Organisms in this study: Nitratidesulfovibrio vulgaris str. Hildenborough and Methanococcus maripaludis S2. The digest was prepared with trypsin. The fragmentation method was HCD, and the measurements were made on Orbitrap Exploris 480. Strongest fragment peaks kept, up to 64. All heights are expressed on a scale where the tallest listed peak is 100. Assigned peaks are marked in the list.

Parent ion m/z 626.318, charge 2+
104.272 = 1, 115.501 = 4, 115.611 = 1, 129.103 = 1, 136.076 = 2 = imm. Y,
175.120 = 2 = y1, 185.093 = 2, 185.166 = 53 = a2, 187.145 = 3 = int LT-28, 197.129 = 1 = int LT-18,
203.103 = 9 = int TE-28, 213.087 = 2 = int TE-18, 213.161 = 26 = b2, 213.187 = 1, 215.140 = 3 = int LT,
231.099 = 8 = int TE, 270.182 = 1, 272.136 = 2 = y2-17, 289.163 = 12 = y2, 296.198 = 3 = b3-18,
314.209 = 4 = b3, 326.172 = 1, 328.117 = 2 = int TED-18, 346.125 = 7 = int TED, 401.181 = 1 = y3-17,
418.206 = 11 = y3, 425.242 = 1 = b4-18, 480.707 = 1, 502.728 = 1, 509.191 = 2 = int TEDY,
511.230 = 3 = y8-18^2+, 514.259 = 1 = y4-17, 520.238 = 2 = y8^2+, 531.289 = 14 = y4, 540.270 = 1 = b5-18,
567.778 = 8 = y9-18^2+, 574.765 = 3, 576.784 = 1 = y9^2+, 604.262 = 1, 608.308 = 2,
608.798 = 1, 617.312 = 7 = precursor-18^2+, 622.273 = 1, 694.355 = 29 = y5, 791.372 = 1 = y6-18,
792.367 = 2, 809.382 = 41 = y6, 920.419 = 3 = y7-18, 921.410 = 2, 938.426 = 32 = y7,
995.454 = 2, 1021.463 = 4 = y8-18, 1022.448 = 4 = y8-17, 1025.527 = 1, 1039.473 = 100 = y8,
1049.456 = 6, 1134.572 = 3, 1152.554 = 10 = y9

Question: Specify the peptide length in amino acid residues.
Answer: Length: 10 residues.

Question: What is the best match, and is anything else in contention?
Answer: VLTEDYLENR - 0.99

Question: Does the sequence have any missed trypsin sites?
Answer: Missed cleavages: none.